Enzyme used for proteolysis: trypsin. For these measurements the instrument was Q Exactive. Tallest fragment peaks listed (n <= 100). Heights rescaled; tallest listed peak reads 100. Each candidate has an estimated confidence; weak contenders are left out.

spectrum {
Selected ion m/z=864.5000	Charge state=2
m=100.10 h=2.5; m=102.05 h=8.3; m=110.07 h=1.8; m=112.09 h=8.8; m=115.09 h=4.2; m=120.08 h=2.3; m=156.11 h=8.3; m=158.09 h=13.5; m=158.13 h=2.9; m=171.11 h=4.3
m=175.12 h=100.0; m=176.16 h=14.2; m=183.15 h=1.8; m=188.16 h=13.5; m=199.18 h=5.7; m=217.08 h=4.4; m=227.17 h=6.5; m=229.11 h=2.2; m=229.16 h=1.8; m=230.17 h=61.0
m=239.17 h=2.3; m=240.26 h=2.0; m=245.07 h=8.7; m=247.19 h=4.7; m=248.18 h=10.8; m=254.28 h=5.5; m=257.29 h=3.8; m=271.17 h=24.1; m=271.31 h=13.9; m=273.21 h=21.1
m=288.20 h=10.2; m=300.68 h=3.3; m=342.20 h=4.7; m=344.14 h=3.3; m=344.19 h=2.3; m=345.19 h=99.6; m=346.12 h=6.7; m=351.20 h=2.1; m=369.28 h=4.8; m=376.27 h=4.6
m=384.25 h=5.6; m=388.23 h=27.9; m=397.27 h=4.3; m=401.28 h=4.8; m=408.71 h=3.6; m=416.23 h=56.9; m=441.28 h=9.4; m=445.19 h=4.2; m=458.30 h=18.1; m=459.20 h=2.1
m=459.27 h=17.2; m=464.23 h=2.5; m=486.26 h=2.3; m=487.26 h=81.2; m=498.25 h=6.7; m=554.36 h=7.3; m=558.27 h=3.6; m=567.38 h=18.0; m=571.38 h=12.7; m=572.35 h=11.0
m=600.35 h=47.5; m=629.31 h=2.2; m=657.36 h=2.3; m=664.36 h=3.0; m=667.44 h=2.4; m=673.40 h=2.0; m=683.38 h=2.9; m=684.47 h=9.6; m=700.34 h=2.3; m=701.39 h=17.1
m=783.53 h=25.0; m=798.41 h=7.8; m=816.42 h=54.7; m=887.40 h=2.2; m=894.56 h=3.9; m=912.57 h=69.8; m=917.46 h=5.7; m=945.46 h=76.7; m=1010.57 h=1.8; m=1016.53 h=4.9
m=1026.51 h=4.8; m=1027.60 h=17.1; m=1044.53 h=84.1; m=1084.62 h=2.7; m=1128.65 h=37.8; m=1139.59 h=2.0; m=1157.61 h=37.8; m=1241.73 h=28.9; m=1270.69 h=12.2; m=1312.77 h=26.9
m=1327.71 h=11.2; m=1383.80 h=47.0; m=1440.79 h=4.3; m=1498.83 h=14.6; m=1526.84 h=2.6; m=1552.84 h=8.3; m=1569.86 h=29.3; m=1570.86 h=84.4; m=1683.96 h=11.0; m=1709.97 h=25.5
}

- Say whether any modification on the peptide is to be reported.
  Modified: yes (a TMT 6/10/11-plex tag on the N-terminus).

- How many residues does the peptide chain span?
  A total of 14 residues.

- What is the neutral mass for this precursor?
  Take the m/z, subtract 1.00728, multiply what remains by 2, and you get 1726.985 Da.

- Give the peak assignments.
  175.12 -> y1 +R; 288.20 -> y2 +L; 401.28 -> y3 +L; 458.30 -> y4 +G; 571.38 -> y5 +L; 684.47 -> y6 +I; 783.53 -> y7 +V; 912.57 -> y8 +E; 1027.60 -> y9 +D; 1128.65 -> y10 +T; 1241.73 -> y11 +L; 1312.77 -> y12 +A; 1383.80 -> y13 +A; 345.19 -> b1 +[TMT6plex]-D; 416.23 -> b2 +A; 487.26 -> b3 +A; 600.35 -> b4 +L; 701.39 -> b5 +T; 816.42 -> b6 +D; 945.46 -> b7 +E; 1044.53 -> b8 +V; 1157.61 -> b9 +I; 1270.69 -> b10 +L; 1327.71 -> b11 +G; 1440.79 -> b12 +L; 158.09 -> y1-NH3; 271.17 -> y2-NH3; 384.25 -> y3-NH3; 441.28 -> y4-NH3; 554.36 -> y5-NH3; 667.44 -> y6-NH3; 894.56 -> y8-H2O; 1010.57 -> y9-NH3; 683.38 -> b5-H2O; 798.41 -> b6-H2O; 1026.51 -> b8-H2O; 1139.59 -> b9-H2O; 388.23 -> a2; 459.27 -> a3; 572.35 -> a4; 673.40 -> a5; 917.46 -> a7; 1016.53 -> a8; 171.11 -> int(LG); 199.18 -> int(IL-CO); 217.08 -> int(TD); 227.17 -> int(IL); 229.11 -> int(EV); 245.07 -> int(DE); 342.20 -> int(EVI); 344.14 -> int(DEV); 346.12 -> int(TDE); 397.27 -> int(ILGL); 445.19 -> int(TDEV); 459.20 -> int(LTDE); 102.05 -> Imm-E; 112.09 -> Imm-R-NH3; 230.17 -> intact tag

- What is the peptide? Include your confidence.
  1. [TMT6plex]-DAALTDEVILGLLR (confidence 90%)

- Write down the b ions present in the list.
  b1, b2, b3, b4, b5, b6, b7, b8, b9, b10, b11 and b12.

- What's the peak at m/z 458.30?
  The signal at m/z 458.30 corresponds to y4, namely the last 4 residues (GLLR), charge 1+.